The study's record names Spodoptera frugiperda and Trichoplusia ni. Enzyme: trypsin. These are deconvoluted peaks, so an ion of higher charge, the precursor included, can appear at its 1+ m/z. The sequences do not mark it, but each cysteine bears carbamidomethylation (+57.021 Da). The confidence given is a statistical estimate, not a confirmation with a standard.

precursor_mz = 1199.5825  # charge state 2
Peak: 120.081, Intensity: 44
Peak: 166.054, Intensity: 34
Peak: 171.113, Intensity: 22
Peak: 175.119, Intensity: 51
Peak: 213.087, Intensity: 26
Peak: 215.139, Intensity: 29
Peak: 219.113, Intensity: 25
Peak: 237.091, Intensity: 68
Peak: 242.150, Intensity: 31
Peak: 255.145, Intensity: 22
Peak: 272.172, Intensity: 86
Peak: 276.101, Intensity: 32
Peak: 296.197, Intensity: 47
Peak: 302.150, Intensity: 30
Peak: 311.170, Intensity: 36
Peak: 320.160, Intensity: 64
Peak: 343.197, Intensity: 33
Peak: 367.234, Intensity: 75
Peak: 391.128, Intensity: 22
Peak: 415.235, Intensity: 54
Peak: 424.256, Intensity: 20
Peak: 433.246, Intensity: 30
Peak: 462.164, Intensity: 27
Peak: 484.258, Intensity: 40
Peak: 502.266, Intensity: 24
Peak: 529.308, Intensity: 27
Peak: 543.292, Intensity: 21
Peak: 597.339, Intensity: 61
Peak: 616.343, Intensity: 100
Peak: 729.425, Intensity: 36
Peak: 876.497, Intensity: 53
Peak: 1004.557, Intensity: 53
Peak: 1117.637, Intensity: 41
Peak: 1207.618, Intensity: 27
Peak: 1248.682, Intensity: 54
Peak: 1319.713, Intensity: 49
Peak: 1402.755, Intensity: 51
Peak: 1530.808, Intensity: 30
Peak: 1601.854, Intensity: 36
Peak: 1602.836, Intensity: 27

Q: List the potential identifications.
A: VAM(ox)QDATAQM(ox)AMLQFISSGLPR, 98%

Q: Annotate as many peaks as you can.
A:
  616.343 y6
  272.172 y2
  1248.682 y11
  1004.557 y9
  876.497 y8
  1402.755 y13-CH4SO
  175.119 y1
  1319.713 y12
  120.081 imm. F
  1117.637 y10
  1601.854 y15-CH4SO
  729.425 y7
  1530.808 y14-CH4SO
  529.308 y5
  462.164 internal AM(ox)QD
  255.145 y2-NH3
  171.113 b2
  391.128 internal M(ox)QD

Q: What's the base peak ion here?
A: m/z 616.343 = y6; the last 6 residues (SSGLPR), charge 1+.

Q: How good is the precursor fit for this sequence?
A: Computed m/z 1199.5818, giving +0.6 ppm error.

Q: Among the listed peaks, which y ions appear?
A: y1, y2, y5, y6, y7, y8, y9, y10, y11 and y12.